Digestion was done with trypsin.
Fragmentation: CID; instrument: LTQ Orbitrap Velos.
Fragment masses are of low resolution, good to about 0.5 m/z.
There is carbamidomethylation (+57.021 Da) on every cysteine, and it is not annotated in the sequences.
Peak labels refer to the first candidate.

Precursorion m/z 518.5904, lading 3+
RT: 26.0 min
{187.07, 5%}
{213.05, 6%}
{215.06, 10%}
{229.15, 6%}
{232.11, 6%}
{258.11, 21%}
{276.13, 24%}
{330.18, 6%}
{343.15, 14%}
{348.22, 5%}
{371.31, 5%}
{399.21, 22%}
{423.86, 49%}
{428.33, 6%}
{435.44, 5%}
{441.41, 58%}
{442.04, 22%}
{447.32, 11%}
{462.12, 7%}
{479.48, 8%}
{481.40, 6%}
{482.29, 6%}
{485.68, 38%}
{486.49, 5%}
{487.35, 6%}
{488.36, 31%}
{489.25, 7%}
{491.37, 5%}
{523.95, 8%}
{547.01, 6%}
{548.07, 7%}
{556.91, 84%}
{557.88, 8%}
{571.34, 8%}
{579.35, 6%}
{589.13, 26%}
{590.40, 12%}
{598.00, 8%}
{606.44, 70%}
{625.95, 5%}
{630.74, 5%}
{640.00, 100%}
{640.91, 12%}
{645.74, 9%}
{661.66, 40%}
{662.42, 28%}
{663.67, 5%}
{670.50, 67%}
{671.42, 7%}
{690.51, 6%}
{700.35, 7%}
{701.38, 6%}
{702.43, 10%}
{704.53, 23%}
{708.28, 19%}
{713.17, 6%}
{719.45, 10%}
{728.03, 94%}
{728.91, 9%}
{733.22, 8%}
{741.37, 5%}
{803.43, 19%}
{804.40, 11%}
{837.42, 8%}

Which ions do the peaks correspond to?
y_2 at 276.13 | y_4 at 462.12 | y_6 at 733.22 | y_7++ at 423.86 | y_8++ at 488.36 | y_9++ at 556.91 | y_10++ at 606.44 | y_11++ at 670.50 | y_11+++ at 447.32 | y_12++ at 728.03 | y_12+++ at 485.68 | b_2 at 215.06 | b_3 at 343.15 | b_4 at 442.04 | b_5 at 579.35 | b_6 at 708.28 | b_11++ at 640.00 | b_12++ at 704.53 | y_2-H2O at 258.11 | b_7-H2O at 803.43 | a_2 at 187.07 | b_7-H2O isotope at 804.40

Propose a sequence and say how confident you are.
VDQVHEIRDGEEK (confidence 99%)